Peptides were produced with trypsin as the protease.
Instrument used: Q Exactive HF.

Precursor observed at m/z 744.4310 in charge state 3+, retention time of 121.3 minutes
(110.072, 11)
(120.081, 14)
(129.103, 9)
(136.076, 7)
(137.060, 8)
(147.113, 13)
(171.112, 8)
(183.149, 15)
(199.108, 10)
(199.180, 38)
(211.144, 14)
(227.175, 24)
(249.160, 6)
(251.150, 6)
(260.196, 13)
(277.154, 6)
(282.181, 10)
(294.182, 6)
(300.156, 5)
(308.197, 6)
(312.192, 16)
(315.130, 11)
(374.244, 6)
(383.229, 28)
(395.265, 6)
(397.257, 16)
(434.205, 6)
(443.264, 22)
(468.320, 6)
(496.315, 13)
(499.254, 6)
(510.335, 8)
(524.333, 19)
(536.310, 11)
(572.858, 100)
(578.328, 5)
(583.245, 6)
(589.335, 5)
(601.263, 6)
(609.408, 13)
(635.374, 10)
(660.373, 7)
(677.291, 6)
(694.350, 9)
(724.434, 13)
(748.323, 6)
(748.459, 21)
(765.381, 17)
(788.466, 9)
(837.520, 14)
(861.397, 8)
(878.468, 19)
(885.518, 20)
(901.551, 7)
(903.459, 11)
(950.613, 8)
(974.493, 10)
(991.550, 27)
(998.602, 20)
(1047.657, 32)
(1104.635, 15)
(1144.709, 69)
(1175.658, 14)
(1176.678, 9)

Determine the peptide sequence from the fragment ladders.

The neutral mass calculated from the precursor m/z 744.4310 and charge 3+ is 2230.271 Da.

For the y series, read from the C-terminus and start from water plus a proton (19.018):
y1 147.113: +128.095 = K
y2 260.196: +113.083 = L/I
y3 397.257: +137.061 = H
y4 510.335: +113.078 = L/I
y5 609.408: +99.073 = V
y6 724.434: +115.026 = D
y7 837.520: +113.086 = L/I
y8 950.613: +113.093 = L/I
y9 1047.657: +97.044 = P
y10 1144.709: +97.052 = P
From the last y ion up to MH+: 1086.57 = an open gap

The b-ion series, read from the N-terminus, with a start of 1.007 (one proton):
b2 227.175: +226.168 = tentatively L/I + L/I
b3 374.244: +147.069 = F
b5 589.335: +215.091 = a gap (could be N + T, or Q + S, in either order)
b6 660.373: +71.038 = A
b8 903.459: +243.086 = a gap (could be D + Q, or E + N, or G + W, in either order)
b9 974.493: +71.034 = A

Given the precursor mass, the b ion at 974.493 and the y ion at 1144.709 break bonds that are 113.08 apart: L/I

What the steps support is [gap 226.168]F[gap 215.091]A[gap 243.086]ALPPLLDVLHLK; they leave the rest open. Leu and Ile weigh the same, so both are written L.

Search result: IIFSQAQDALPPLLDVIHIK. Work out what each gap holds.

226.168: II, 226.168 by calculation
215.091: SQ, 215.091 by calculation
243.086: QD, 243.086 by calculation
Its calculated mass is 2230.273 Da, and the precursor gives 2230.271.

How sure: secure
Explained peaks:
m/z 110.072: imm H
m/z 120.081: imm F
m/z 129.103: y1-H2O
m/z 147.113: y1
m/z 183.149: LP-CO internal
m/z 199.180: a2
m/z 211.144: LP internal
m/z 227.175: b2
m/z 251.150: IH internal
m/z 260.196: y2
m/z 282.181: ALP internal
m/z 300.156: DAL internal
m/z 308.197: LPP internal
m/z 315.130: AQD internal
m/z 374.244: b3
m/z 397.257: y3
m/z 434.205: FSQA internal
m/z 443.264: b4-H2O
m/z 510.335: y4
m/z 524.333: y9++
m/z 536.310: PPLLD internal
m/z 572.858: y10++
m/z 589.335: b5
m/z 609.408: y5
m/z 635.374: PPLLDV internal
m/z 660.373: b6
m/z 724.434: y6
m/z 837.520: y7
m/z 903.459: b8
m/z 950.613: y8
m/z 974.493: b9
m/z 1047.657: y9
m/z 1144.709: y10